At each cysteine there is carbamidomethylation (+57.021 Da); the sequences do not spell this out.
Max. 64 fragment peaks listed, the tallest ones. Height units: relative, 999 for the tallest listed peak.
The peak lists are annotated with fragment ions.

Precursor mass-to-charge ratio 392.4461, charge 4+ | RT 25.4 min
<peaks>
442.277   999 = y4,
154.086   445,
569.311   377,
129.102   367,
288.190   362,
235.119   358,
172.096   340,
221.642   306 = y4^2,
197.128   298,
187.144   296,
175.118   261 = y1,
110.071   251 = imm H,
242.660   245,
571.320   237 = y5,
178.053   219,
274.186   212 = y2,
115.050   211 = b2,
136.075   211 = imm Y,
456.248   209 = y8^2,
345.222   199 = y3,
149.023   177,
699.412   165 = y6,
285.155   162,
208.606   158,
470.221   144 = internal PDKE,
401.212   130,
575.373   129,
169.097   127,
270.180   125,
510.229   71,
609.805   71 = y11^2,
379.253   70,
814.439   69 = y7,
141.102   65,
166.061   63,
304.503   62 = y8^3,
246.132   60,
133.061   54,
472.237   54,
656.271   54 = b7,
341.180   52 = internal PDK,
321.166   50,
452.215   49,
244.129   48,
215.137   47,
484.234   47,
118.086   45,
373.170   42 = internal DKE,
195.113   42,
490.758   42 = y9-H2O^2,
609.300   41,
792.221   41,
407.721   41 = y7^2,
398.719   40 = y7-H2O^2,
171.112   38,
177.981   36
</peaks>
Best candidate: GGPHYGSPDKEPAVR
Probability: 0.99
Also possible: none close
Modified residues: none; Calculated mass: 1565.7587 Da; Protein match: FO synthase (fbiC, A0A9R0P3F5); Position in protein: 207-221; Taxon: Amycolatopsis mediterranei; Observed mass: 1565.755 Da; Order taken from the database: P3-H4, Y5-S7

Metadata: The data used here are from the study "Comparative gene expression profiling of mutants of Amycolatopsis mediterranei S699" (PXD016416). Biological source: Amycolatopsis mediterranei S699. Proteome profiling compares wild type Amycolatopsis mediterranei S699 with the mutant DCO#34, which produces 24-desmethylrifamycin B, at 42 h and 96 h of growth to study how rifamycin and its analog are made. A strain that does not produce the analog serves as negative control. The sample: material: cells. Protease for the digest: trypsin. The mass spectrometer was Q Exactive.